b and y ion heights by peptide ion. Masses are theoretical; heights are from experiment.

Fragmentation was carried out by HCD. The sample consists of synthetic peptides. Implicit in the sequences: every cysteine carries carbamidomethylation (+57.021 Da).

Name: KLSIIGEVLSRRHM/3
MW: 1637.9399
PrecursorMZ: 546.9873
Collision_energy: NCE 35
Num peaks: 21
150.058 8 y1
242.186 9 b2
287.117 6 y2
300.163 1 y4^2+
329.218 2 b3
371.229 1 b7^2+
400.221 1 y6^2+
442.302 1 b4
443.218 1 y3
449.756 8 y7^2+
514.277 1 y8^2+
542.788 11 y9^2+
555.386 1 b5
599.330 20 y10^2+
655.872 11 y11^2+
676.922 1 b12^2+
699.388 100 y12^2+
741.451 1 b7
755.930 52 y13^2+
799.436 1 y6
1084.568 1 y9

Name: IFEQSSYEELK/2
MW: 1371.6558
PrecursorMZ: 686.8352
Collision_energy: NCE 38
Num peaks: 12
147.113 100 y1
260.197 78 y2
261.160 85 b2
389.239 38 y3
390.202 17 b3
518.282 60 y4
681.345 43 y5
768.377 41 y6
855.409 77 y7
983.468 35 y8
1112.511 46 y9
1259.579 14 y10

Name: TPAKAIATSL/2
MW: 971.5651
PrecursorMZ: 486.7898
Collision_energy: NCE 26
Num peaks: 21
132.102 40 y1
199.108 13 b2
219.134 100 y2
270.145 4 b3
320.182 15 y3
327.203 3 b7^2+
377.727 9 b8^2+
391.219 8 y4
398.240 11 b4
421.243 20 b9^2+
436.266 55 y9^2+
469.277 21 b5
504.303 2 y5
575.340 1 y6
582.361 25 b6
653.398 42 b7
703.435 6 y7
754.446 65 b8
774.472 21 y8
841.478 34 b9
871.525 7 y9

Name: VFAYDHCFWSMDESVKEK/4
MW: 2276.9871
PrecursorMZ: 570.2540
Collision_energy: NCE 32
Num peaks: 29
147.113 27 y1
247.144 50 b2
276.155 12 y2
295.679 3 y5^2+
318.181 4 b3
360.200 5 y6^2+
404.250 32 y3
417.714 16 y7^2+
483.234 29 y8^2+
503.319 16 y4
526.750 16 y9^2+
561.582 4 y13^3+
590.351 43 y5
599.924 3 y14^3+
619.790 11 y10^2+
654.278 4 y15^3+
677.957 33 y16^3+
719.393 43 y6
726.980 10 y17^3+
733.330 15 b6
773.339 4 y12^2+
834.420 100 y7
841.869 9 y13^2+
899.382 15 y14^2+
965.461 41 y8
980.914 10 y15^2+
1016.432 12 y16^2+
1052.493 60 y9
1238.572 3 y10

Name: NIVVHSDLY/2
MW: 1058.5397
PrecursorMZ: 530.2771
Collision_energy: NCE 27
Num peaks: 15
182.081 53 y1
228.134 38 b2
295.165 5 y2
327.203 8 b3
383.198 4 b7^2+
439.740 1 b8^2+
473.256 1 y8^2+
563.330 3 b5
634.283 19 y5
650.362 2 b6
733.352 20 y6
765.389 25 b7
832.420 100 y7
878.473 32 b8
945.504 3 y8

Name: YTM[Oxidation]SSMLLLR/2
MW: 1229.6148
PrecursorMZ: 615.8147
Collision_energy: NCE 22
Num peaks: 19
175.119 16 y1
265.118 54 b2
288.203 21 y2
401.287 25 y3
412.154 17 b3
483.759 87 y8^2+
499.186 9 b4
514.371 15 y4
534.283 71 y9^2+
586.218 5 b5
645.412 21 y5
717.258 3 b6
732.444 28 y6
819.476 76 y7
830.342 3 b7
943.426 8 b8
966.511 100 y8
1056.510 5 b9
1067.559 11 y9

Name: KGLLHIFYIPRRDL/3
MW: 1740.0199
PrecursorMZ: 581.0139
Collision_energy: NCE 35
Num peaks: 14
132.102 86 y1
186.124 3 b2
299.208 7 b3
412.292 6 b4
540.303 33 y8^2+
543.329 41 b9^2+
549.351 8 b5
596.846 37 y9^2+
656.384 9 y5
665.375 100 y10^2+
721.917 43 y11^2+
778.459 15 y12^2+
806.970 88 y13^2+
1079.600 7 y8